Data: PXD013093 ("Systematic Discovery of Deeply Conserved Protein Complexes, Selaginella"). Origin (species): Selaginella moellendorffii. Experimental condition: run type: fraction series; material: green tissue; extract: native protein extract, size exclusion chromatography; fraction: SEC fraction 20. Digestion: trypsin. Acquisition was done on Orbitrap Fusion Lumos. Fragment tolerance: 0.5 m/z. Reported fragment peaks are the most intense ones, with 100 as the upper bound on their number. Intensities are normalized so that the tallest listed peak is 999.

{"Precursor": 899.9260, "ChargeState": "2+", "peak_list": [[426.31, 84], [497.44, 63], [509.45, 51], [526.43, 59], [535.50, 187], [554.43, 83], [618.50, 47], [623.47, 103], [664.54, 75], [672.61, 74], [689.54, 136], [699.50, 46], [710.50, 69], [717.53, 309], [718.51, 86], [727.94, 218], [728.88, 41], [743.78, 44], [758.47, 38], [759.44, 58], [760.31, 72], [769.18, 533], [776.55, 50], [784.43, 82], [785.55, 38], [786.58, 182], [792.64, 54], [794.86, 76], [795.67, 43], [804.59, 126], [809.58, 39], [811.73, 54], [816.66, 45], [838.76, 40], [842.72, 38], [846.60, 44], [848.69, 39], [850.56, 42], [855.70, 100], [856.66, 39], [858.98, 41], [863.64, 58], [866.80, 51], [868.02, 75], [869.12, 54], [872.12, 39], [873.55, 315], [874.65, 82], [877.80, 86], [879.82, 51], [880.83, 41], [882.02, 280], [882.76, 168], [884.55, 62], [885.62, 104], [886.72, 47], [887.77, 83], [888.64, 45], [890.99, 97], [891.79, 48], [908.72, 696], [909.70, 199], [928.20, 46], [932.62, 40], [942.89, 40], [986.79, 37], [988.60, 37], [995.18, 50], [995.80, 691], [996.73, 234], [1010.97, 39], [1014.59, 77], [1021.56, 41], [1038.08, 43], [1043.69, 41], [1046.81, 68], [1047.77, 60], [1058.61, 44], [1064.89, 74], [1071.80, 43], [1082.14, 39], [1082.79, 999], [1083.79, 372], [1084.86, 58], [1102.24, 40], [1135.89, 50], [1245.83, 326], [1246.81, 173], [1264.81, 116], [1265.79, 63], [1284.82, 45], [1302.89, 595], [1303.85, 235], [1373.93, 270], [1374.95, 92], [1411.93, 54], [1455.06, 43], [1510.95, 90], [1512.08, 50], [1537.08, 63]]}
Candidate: VYYAGYSSPFEFVNR (prob. 99%)
Mods: none
Elemental formula: C86H115N19O24
Theoretical neutral mass: 1797.8362 Da
Explained intensity: 67%
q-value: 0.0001
Observed mass: 1797.837 Da
Peaks accounted for:
- b3+, 426.31
- b4+, 497.44
- a5+, 526.43
- y4+, 535.50
- b5+, 554.43
- y10++, 623.47
- y5+, 664.54
- a6+, 689.54
- b6-H2O+, 699.50
- b6+, 717.53
- b6+ M+1, 718.51
- y13++, 769.18
- a7+, 776.55
- b7-H2O+, 786.58
- b7+, 804.59
- y6+, 811.73
- a8+, 863.64
- b8-H2O+, 873.55
- b8-H2O+ M+1, 874.65
- p-H2O++, 890.99
- y7+, 908.72
- y7+ M+1, 909.70
- b9+, 988.60
- y8+, 995.80
- y8+ M+1, 996.73
- y9+, 1082.79
- y9+ M+1, 1083.79
- b10+, 1135.89
- y10+, 1245.83
- b11+, 1264.81
- b11+ M+1, 1265.79
- y11-H2O+, 1284.82
- y11+, 1302.89
- y11+ M+1, 1303.85
- y12+, 1373.93
- y12+ M+1, 1374.95
- b12+, 1411.93
- b13+, 1510.95
- b13+ M+1, 1512.08